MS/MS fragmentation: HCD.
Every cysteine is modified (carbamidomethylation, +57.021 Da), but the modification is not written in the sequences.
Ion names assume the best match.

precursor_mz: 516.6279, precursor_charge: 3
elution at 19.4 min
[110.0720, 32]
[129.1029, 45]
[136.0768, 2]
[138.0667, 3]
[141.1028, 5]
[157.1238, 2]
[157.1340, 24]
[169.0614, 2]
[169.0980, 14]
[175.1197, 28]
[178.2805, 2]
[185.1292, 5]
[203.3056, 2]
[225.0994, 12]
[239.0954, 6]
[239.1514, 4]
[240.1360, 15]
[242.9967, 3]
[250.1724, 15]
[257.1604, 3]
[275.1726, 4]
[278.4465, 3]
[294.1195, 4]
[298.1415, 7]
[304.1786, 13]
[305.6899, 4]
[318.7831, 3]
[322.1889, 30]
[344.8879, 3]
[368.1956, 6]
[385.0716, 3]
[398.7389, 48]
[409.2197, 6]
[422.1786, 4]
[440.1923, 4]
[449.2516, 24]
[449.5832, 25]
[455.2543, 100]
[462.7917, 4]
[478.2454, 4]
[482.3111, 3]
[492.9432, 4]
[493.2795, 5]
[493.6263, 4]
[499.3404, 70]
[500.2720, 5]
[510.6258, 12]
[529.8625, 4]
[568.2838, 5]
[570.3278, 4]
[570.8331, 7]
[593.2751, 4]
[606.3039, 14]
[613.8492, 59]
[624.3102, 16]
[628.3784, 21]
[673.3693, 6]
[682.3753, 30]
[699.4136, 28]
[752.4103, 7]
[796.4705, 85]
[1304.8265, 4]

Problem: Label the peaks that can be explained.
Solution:
110.0720: immonium H
141.1028: int(PA-CO)
157.1340: a2+
169.0980: int(PA)
175.1197: y1+
185.1292: b2+
225.0994: int(HS)
250.1724: y4++
257.1604: int(QK)
298.1415: int(PAE)
304.1786: b3-H2O+
305.6899: y5-H2O++
322.1889: b3+
368.1956: b7-NH3++
398.7389: y7++
409.2197: b4+
440.1923: int(HSSQ)
455.2543: y12+++
462.7917: y8++
478.2454: b5-H2O+
482.3111: y4-NH3+
499.3404: y4+
510.6258: parent-H2O+++
570.3278: y10++
606.3039: b6-H2O+
613.8492: y11++
624.3102: b6+
628.3784: y5+
673.3693: y12-H2O++
682.3753: y12++
699.4136: y6+
752.4103: b7+
796.4705: y7+

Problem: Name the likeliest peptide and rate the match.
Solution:
1) ALHSSQKPAEPVKR | very high